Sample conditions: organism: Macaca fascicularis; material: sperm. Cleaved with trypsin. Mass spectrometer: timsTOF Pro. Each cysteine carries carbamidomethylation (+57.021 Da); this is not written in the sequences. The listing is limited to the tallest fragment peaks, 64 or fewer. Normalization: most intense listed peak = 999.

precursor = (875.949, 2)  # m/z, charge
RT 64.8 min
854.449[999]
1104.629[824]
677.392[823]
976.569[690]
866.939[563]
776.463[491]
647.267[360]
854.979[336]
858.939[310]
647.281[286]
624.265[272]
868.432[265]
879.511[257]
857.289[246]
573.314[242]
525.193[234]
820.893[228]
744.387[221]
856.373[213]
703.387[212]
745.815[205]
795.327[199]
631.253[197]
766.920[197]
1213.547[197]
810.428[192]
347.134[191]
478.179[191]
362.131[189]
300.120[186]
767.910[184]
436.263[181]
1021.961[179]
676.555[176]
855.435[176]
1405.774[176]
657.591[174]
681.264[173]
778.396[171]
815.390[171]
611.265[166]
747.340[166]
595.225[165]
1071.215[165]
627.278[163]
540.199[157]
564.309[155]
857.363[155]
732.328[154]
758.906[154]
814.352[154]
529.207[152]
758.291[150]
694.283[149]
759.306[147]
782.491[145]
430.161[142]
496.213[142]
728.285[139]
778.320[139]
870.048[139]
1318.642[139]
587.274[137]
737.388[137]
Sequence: MSQEK[Carbamyl]QVTVLELFR [0.90]
Elemental formula: C76H127N21O24S | Monoisotopic mass: 1749.9084 Da | Matched intensity: 30%
Assigned peaks:
854.449[999] "?"
1104.629[824] "y9"
677.392[823] "y5"
976.569[690] "y8"
866.939[563] "prec-H2O^2+"
776.463[491] "y6"
647.267[360] "?"
854.979[336] "?"
858.939[310] "?"
647.281[286] "b5"
624.265[272] "?"
868.432[265] "?"
879.511[257] "?"
857.289[246] "?"
573.314[242] "?"
525.193[234] "?"
820.893[228] "?"
744.387[221] "?"
856.373[213] "?"
703.387[212] "?"
745.815[205] "?"
795.327[199] "?"
631.253[197] "?"
766.920[197] "y12^2+"
1213.547[197] "?"
810.428[192] "y13^2+"
347.134[191] "b3"
478.179[191] "?"
362.131[189] "?"
300.120[186] "?"
767.910[184] "?"
436.263[181] "?"
1021.961[179] "?"
676.555[176] "?"
855.435[176] "?"
1405.774[176] "?"
657.591[174] "?"
681.264[173] "?"
778.396[171] "?"
815.390[171] "?"
611.265[166] "?"
747.340[166] "?"
595.225[165] "?"
1071.215[165] "?"
627.278[163] "?"
540.199[157] "?"
564.309[155] "y4"
857.363[155] "b7-NH3"
732.328[154] "?"
758.906[154] "?"
814.352[154] "?"
529.207[152] "?"
758.291[150] "?"
694.283[149] "?"
759.306[147] "?"
782.491[145] "?"
430.161[142] "?"
496.213[142] "?"
728.285[139] "?"
778.320[139] "?"
870.048[139] "?"
1318.642[139] "?"
587.274[137] "?"
737.388[137] "?"